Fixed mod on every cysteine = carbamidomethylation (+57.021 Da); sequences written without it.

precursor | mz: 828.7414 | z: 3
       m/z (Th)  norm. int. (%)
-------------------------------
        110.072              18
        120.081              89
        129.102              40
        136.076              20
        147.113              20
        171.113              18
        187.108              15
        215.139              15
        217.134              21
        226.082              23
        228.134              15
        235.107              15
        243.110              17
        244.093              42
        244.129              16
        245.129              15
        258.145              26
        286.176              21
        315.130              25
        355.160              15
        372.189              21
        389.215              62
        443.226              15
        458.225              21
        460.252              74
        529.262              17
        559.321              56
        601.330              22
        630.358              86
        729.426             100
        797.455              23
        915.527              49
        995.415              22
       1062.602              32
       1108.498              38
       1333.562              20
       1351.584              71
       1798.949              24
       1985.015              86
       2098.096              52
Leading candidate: KDDVAM[+15.9949]W[+3.9949]EINEAFSVVAVANQK
Chance of being right: 90%
PTMs: oxidation on M6 and oxidation to kynurenine on W7
Theoretical neutral mass: 2483.2002 Da
Intensity explained: 77%
Bonds covered: 14 of 21
Stretches of unproven order: K1-D2, D3-V4, M6-E8, N10-E11, S14-V15, N20-Q21
Assignments:
ion	m/z
y1	147.113
y3	389.215
y4	460.252
y5	559.321
y6	630.358
y7	729.426
y9	915.527
y10	1062.602
b2	244.129
b4	458.225
b5	529.262
b8	995.415
b9	1108.498
b11	1351.584
y1-H2O	129.102
y2-NH3	258.145
y3-NH3	372.189
y4-NH3	443.226
b11-H2O	1333.562
int. VA	171.113
int. SV	187.108
int. NE-H2O	226.082
int. IN	228.134
int. FS	235.107
int. NQ	243.110
int. NE	244.093
int. SVV	286.176
int. NEA	315.130
imm(F)	120.081

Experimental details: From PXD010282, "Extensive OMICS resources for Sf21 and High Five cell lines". The study covers Spodoptera frugiperda and Trichoplusia ni. Conditions of this sample: strain: Sf21; material: cells; extract: tryptic peptides, high pH reversed-phase prefractionated; method: MaxQuant Andromeda peak list, HCD FTMS. The protein sample was treated with trypsin for digestion. These are deconvoluted peaks, so an ion of higher charge, the precursor included, can appear at its 1+ m/z.